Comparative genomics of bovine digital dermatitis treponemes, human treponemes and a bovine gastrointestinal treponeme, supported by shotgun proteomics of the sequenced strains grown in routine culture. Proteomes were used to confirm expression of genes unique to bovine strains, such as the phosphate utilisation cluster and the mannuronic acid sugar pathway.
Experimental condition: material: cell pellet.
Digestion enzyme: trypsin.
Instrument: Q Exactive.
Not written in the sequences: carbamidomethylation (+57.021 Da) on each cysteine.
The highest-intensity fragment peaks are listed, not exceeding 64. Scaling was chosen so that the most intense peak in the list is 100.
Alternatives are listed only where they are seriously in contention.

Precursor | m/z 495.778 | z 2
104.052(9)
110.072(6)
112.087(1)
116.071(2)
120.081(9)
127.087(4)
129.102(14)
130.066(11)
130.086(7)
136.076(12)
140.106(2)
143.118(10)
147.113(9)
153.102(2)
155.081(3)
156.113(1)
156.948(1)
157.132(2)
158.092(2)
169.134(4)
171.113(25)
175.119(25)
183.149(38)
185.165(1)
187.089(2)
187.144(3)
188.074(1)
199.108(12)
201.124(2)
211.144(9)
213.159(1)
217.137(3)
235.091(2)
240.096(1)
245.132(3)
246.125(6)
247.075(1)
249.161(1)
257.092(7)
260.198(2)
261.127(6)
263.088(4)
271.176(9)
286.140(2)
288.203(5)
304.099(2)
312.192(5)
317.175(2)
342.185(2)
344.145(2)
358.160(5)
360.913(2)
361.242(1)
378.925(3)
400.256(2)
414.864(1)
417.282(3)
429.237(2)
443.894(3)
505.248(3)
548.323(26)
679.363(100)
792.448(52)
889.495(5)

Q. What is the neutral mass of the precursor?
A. Mass (neutral) 989.541 Da, computed as (m/z − 1.00728) × 2.

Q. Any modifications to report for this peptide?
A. Yes, this peptide carries oxidation on M5.

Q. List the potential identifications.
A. TPIMM[+15.9949]LLR (prob. 0.99)

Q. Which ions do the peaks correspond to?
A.
| m/z | ion |
|---|---|
| 104.052 | imm M |
| 112.087 | imm R-NH3 |
| 158.092 | y_1-NH3 |
| 171.113 | a_2 |
| 175.119 | y_1 |
| 183.149 | int(PI-CO) |
| 199.108 | b_2 |
| 211.144 | int(PI) |
| 217.137 | int(IM-CO) |
| 245.132 | int(IM) |
| 261.127 | int(M[+15.9949]L) |
| 271.176 | y_2-NH3 |
| 288.203 | y_2 |
| 312.192 | b_3 |
| 342.185 | int(PIM) |
| 505.248 | int(IMM[+15.9949]L) |
| 548.323 | y_4 |
| 679.363 | y_5 |
| 792.448 | y_6 |
| 889.495 | y_7 |

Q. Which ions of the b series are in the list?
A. b2 and b3.